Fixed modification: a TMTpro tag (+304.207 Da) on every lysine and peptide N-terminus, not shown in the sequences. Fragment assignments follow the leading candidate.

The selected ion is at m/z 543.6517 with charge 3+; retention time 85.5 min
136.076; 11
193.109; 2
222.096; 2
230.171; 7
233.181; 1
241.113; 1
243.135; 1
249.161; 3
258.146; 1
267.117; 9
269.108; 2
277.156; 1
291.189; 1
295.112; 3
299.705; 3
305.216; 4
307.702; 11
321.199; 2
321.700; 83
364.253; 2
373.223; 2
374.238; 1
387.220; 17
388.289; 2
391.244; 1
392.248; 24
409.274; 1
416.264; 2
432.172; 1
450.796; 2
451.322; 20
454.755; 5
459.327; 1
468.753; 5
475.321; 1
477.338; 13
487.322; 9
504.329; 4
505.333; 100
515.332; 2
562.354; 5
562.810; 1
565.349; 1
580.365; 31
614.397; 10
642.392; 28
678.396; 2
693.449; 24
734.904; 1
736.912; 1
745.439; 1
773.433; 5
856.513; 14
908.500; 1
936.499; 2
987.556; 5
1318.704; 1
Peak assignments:
mz,ion
451.32,y_1 +K
580.37,y_2 +E
693.45,y_3 +L
856.51,y_4 +Y
987.56,y_5 +M
562.81,y_6++ +H
392.25,b_1 +S
505.33,b_2 +L
642.39,b_3 +H
321.70,b_3++
773.43,b_4 +M
387.22,b_4++
936.50,b_5 +Y
468.75,b_5++
562.35,y_2-H2O
487.32,b_2-H2O
364.25,a_1
477.34,a_2
614.40,a_3
745.44,a_4
908.50,a_5
241.11,int. HM-CO
243.14,int. LE
249.16,int. YL-CO
267.12,int. MY-CO
269.11,int. HM
277.16,int. YL
295.11,int. MY
432.17,int. HMY
136.08,immonium Y
305.22,cleaved tag
Shortlist:
#1 SLHMYLEK - almost certain
Formula: C62[13C]14H123N13[15N]4O19S; Matched intensity: 87%; Bond coverage: 7 of 7; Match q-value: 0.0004; Residues the ladder does not order: none

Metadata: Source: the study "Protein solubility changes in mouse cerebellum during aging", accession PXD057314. The sample material stems from Mus musculus. Experimental condition: run type: fraction series; material: cerebellum; fraction: 20. The enzyme used for digestion was trypsin. Instrument: Orbitrap Exploris 480 (fragmentation by HCD).